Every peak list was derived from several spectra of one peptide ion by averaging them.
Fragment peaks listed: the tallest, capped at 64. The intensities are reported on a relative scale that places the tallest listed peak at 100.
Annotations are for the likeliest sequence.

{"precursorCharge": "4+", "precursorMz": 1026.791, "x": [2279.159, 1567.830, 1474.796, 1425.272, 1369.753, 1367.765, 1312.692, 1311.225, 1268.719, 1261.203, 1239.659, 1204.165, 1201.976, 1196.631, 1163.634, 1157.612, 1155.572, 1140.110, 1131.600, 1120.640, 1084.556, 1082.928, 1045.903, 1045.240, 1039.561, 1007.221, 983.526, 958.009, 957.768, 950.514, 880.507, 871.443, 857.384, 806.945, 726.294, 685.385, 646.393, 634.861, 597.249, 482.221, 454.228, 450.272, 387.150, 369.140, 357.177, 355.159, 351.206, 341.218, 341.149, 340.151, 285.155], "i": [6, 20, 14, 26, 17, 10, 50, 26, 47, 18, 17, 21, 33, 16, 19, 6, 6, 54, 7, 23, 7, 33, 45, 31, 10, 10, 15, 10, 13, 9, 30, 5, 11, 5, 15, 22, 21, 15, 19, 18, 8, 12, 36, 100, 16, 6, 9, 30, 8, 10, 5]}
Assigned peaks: 351.206 (y3) | 450.272 (y4) | 646.393 (y6) | 880.507 (y8) | 1268.719 (y11) | 634.861 (y11++) | 1369.753 (y12) | 685.385 (y12++) | 2279.159 (y20) | 1140.110 (y20++) | 1204.165 (y21++) | 1311.225 (y23++) | 1367.765 (y24++) | 1425.272 (y25++) | 950.514 (y25+++) | 1474.796 (y26++) | 983.526 (y26+++) | 1007.221 (y27+++) | 1567.830 (y28++) | 387.150 (b3) | 857.384 (b7) | 1131.600 (y20-NH3++) | 369.140 (b3-H2O) | 482.221 (b4-H2O) | 597.249 (b5-H2O) | 726.294 (b6-H2O) | 355.159 (internal-PEQ) | 357.177 (internal-QLD)
Assignment: EEQLDELLN(+0.98)AVDITLKPEQIAELETPYKPHPVVGFK [high, 90%]
Theoretical neutral mass: 4103.1354 Da | Intensity explained: 60% | Source protein: 1-deoxyxylulose-5-phosphate synthase YajO (yajO, P77735) | Location: 289-324 | Order not shown by the fragments: E1-Q3, L4-L7, T14-L15, P17-E24, P26-K28, P29-H30, P31-V32, G34-K36

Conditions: Origin (species): Escherichia coli. MS2 fragmentation method: HCD.